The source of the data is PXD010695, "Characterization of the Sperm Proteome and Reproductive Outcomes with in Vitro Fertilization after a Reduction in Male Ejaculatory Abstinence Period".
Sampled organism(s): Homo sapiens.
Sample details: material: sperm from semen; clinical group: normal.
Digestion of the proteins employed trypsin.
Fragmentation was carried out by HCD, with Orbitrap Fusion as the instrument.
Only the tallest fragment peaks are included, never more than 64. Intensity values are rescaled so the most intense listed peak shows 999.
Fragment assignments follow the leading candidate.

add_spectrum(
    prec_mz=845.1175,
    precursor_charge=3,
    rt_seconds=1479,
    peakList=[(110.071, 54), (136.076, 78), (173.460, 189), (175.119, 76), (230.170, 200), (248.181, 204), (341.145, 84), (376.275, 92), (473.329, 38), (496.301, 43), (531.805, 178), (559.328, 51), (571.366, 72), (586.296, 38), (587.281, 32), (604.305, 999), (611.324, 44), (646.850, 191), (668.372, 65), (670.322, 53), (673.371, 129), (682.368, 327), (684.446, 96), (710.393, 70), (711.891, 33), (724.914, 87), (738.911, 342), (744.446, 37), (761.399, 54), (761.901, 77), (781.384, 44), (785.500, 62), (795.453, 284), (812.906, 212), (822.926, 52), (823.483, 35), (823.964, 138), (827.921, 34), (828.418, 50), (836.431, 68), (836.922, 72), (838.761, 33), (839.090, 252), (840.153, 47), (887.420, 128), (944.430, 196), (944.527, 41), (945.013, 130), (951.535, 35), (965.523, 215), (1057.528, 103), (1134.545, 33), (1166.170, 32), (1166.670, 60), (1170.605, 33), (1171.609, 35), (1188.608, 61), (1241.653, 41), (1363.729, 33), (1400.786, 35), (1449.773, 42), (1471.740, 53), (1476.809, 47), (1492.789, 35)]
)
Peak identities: y1 = 175.119, y6 = 604.305, y9 = 887.420, y11 = 1057.528, y12 = 1170.605, y13 = 1241.653, y15 = 1471.740, b5²⁺ = 531.805, b7²⁺ = 646.850, b8 = 1363.729, b8²⁺ = 682.368, b9 = 1476.809, b9²⁺ = 738.911, b10²⁺ = 795.453, b11²⁺ = 823.964, b14²⁺ = 965.523, y6-H2O = 586.296, y6-NH3 = 587.281, b19-NH3²⁺ = 1171.609, GPAD internal = 341.145, intact tag = 230.170
Putative IDs: {"(tmt)-SC(cam)LK(tmt)N(deam)TEALLGPADPSASSR": "highly likely"}
Mods: a TMT 6/10/11-plex tag on the N-terminus, carbamidomethylation on C2, a TMT 6/10/11-plex tag on K4 and deamidation on N5
Elemental formula: C101[13C]8H183N27[15N]2O37S
Calculated monoisotopic mass: 2532.3259 Da
Matched intensity: 53%
Backbone bonds with an ion: 8 of 19
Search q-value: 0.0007
Protein: IQ domain-containing protein N (IQCN, Q9H0B3)
Protein positions: 1154-1173
Measured neutral mass: 2532.331 Da
Residues the ladder does not order: S1-N5, T6-E7, P12-D14, P15-S19